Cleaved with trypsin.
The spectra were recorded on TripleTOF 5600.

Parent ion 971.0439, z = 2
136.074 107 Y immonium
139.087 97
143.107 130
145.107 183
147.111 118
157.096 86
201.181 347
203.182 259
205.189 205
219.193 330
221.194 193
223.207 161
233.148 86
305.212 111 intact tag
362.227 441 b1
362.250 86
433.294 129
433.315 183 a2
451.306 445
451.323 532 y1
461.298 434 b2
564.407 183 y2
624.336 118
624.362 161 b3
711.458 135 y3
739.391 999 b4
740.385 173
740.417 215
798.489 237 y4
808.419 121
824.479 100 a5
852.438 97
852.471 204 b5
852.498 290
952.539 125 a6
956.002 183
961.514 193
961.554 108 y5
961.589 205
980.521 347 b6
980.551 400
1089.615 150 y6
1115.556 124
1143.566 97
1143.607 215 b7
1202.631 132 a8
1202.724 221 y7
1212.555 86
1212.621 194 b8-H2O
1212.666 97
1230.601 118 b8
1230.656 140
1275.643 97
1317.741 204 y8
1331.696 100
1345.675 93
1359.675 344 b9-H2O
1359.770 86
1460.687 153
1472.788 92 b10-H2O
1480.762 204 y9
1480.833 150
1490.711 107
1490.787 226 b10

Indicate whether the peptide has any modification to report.
Yes. Modification entry: an iTRAQ 8-plex tag on the N-terminus and an iTRAQ 8-plex tag on K11.

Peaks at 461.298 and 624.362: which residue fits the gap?
gap=163.064; residue=tyrosine (Y); residue mass=163.063

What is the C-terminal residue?
Lysine [K].

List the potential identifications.
[+304.2054]-GVYDIQYSFIK[+304.2054] (prob. 99%)

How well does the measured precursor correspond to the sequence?
Referenced to the computed m/z of 971.0507, the error is -7.0 ppm.